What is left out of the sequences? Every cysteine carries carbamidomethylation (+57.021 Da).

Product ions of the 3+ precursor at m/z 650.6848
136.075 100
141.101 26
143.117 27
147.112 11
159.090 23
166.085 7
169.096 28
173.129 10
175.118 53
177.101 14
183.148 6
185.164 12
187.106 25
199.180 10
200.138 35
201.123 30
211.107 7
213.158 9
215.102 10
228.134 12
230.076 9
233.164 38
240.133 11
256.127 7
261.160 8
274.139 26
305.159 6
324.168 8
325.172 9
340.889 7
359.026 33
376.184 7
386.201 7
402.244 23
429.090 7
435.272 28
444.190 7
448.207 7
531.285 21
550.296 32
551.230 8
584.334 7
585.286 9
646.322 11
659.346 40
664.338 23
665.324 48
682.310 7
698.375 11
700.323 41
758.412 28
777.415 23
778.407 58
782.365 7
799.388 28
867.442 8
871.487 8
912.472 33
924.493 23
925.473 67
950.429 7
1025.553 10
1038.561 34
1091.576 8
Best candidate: DVNKQDVLLFIDN(deam)IFR
How sure: high, 99%
Not ruled out: -
PTMs: deamidation on N13; Chemical formula: C89H140N22O27; Calculated mass: 1949.0258 Da; Precursor error: +3.5 ppm; Backbone bonds with an ion: 10 of 15; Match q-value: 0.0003; Taxon: Phaeodactylum tricornutum; Neutral mass: 1949.033 Da; Residues the ladder does not order: D1-V2, N3-D6, I14-F15
Annotation:
136.075 100 ?
141.101 26 ?
143.117 27 ?
147.112 11 ?
159.090 23 ?
166.085 7 ?
169.096 28 ?
173.129 10 ?
175.118 53 y(1)
177.101 14 ?
183.148 6 ?
185.164 12 ?
187.106 25 a(2)
199.180 10 ?
200.138 35 ?
201.123 30 ?
211.107 7 ?
213.158 9 ?
215.102 10 b(2)
228.134 12 ?
230.076 9 ?
233.164 38 ?
240.133 11 ?
256.127 7 ?
261.160 8 ?
274.139 26 ?
305.159 6 y(2)-NH3
324.168 8 ?
325.172 9 ?
340.889 7 ?
359.026 33 ?
376.184 7 internal FID
386.201 7 ?
402.244 23 ?
429.090 7 ?
435.272 28 y(3)
444.190 7 ?
448.207 7 ?
531.285 21 ?
550.296 32 y(4)
551.230 8 ?
584.334 7 ?
585.286 9 ?
646.322 11 ?
659.346 40 ?
664.338 23 ?
665.324 48 y(5)
682.310 7 b(6)-H2O
698.375 11 ?
700.323 41 b(6)
758.412 28 ?
777.415 23 ?
778.407 58 y(6)
782.365 7 b(7)-NH3
799.388 28 b(7)
867.442 8 ?
871.487 8 ?
912.472 33 b(8)
924.493 23 ?
925.473 67 y(7)
950.429 7 ?
1025.553 10 b(9)
1038.561 34 y(8)
1091.576 8 ?

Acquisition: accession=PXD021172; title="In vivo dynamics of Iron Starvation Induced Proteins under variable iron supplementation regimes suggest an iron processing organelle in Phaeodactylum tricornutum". This sample is of Phaeodactylum tricornutum origin. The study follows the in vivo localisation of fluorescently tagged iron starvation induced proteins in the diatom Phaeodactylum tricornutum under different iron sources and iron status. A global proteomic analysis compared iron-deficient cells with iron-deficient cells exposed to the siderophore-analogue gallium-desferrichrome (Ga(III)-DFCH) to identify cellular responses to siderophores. Experimental condition: material: cells. Enzyme: trypsin. For these measurements the instrument was Q Exactive Plus.